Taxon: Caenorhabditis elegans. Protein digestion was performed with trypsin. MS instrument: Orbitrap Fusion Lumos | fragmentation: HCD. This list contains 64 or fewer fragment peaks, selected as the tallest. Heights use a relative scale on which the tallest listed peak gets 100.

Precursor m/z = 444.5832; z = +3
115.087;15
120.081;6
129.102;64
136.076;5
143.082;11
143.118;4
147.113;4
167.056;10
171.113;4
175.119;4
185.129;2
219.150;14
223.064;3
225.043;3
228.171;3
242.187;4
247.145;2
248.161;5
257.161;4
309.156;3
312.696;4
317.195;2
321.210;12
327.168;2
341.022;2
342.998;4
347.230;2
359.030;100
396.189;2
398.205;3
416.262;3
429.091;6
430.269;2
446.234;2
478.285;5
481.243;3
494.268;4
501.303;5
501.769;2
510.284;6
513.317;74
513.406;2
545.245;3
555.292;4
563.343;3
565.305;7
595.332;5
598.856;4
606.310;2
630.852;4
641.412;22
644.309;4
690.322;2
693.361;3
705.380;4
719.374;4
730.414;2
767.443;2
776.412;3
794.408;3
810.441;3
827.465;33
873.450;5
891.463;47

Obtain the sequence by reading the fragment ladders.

The precursor at m/z 444.5832, charge 3+, has a neutral mass of 1330.728 Da.

y ladder, starting at 19.018 for water plus a proton, read from the C-terminus:
y1 147.113: +128.095 = K
y2 248.161: +101.048 = T
y3 347.230: +99.069 = V
y4 494.268: +147.038 = M(+15.99)
y5 565.305: +71.037 = A
y6 693.361: +128.056 = Q
y7 794.408: +101.047 = T
y8 891.463: +97.055 = P
From the last y ion to the intact peptide (MH+): 440.27 = unidentified residues

b ions: N-terminus first, starting mass one proton (1.007):
b2 143.082: +142.075 = tentatively A + A
b ion 767.443: +624.361 = unidentified residues

b 143.082 plus y 891.463 differs from the neutral mass plus two protons by 298.20 = unidentified residues

So far the sequence reads [142.075][298.20]PTQAM(ox)VTK, with masses in place of the unread parts.

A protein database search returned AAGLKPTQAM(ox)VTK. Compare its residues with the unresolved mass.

Gap 142.075 -> AA (142.074)
Gap 298.20 -> GLK (298.200)
Calculated mass 1330.728 Da; observed 1330.728 Da.

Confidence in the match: 0.99
Peaks accounted for:
- 147.113: y1
- 248.161: y2
- 347.230: y3
- 494.268: y4
- 565.305: y5
- 693.361: y6
- 794.408: y7
- 891.463: y8
- 446.234: y8++
- 510.284: y9++
- 595.332: y11++
- 630.852: y12++
- 143.082: b2
- 767.443: b8
- 129.102: y1-H2O
- 430.269: y4-CH4SO
- 501.303: y5-CH4SO
- 730.414: y7-CH4SO
- 827.465: y8-CH4SO
- 873.450: y8-H2O
- 478.285: y9-CH4SO++
- 501.769: y9-NH3++
- 598.856: y12-CH4SO++
- 115.087: a2
- 309.156: int. PTQ-H2O
- 327.168: int. PTQ
- 398.205: int. PTQA
- 644.309: int. PTQAM(ox)V